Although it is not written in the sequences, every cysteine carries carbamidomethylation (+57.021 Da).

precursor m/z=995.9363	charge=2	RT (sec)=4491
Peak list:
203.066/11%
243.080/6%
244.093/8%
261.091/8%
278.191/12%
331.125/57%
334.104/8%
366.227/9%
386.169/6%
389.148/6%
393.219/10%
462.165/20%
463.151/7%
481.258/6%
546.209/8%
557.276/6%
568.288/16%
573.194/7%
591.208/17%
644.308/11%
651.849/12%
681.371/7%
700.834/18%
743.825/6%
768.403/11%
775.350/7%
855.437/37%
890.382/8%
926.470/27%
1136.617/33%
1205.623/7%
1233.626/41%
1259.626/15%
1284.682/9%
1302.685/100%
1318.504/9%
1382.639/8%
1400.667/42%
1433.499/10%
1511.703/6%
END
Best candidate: SDQMEPS[+79.9663]PLASSLSDTNK[+4.0251]
Est. probability: 0.99
Other contenders: none
PTMs: phosphorylation on S7 and a SILAC label on K18
Explained intensity: 74%
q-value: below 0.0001
Taxon: Homo sapiens
Stretches of unproven order: S1-D2, P6-S7, P8-L9, T16-K18
Peak assignments: 203.066 = b2, 243.080 = int. ME-H2O, 244.093 = int. DQ, 261.091 = int. ME, 331.125 = b3, 366.227 = y3, 389.148 = int. QME, 462.165 = b4, 481.258 = y4, 568.288 = y5, 573.194 = b5-H2O, 591.208 = b5, 651.849 = y13-H3PO4²⁺, 681.371 = y6, 700.834 = y13²⁺, 768.403 = y7, 855.437 = y8, 926.470 = y9, 1136.617 = y11, 1205.623 = y12-H3PO4, 1302.685 = y13-H3PO4, 1382.639 = y13-H2O, 1400.667 = y13, 1511.703 = y14-H2O

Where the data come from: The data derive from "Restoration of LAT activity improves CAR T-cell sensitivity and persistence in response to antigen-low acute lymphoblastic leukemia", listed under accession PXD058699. Sample species: Homo sapiens. Recorded for this sample: strain: Jurkat (CD22BBz CAR clone) co-incubated with NALM6; material: cells; time: 15 min co-incubation; extract: phosphopeptides (TiO2 and Fe-NTA enrichment); fraction: high pH fraction 5. The peptides come from proteins digested with trypsin. Acquisition details: instrument Q Exactive HF-X, fragmentation HCD.